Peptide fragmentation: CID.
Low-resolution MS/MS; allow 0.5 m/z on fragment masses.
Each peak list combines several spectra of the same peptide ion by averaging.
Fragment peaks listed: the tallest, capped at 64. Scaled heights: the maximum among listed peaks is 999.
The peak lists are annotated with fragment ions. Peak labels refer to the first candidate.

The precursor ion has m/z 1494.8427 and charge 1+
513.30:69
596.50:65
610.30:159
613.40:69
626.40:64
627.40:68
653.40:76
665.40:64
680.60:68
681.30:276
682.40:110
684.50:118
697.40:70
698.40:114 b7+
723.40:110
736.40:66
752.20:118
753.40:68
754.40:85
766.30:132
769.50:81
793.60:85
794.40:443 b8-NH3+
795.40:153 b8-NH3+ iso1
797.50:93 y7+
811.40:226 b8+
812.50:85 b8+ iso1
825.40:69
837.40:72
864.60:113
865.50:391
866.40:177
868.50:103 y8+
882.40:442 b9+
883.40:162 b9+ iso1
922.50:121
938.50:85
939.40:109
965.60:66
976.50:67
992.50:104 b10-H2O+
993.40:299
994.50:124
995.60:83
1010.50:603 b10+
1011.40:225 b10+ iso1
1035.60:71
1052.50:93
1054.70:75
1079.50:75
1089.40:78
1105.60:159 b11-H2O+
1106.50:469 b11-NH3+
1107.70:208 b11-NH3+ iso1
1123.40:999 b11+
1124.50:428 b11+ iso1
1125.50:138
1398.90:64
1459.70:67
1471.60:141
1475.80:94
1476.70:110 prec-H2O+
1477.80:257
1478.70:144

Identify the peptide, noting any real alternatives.
ANAIAWALAQIPQK 99%

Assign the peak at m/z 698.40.
That's b7+ at m/z 698.40, in other words the first 7 residues (ANAIAWA), charge 1+.

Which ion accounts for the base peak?
That's b11+ at m/z 1123.40, in other words the first 11 residues (ANAIAWALAQI), charge 1+.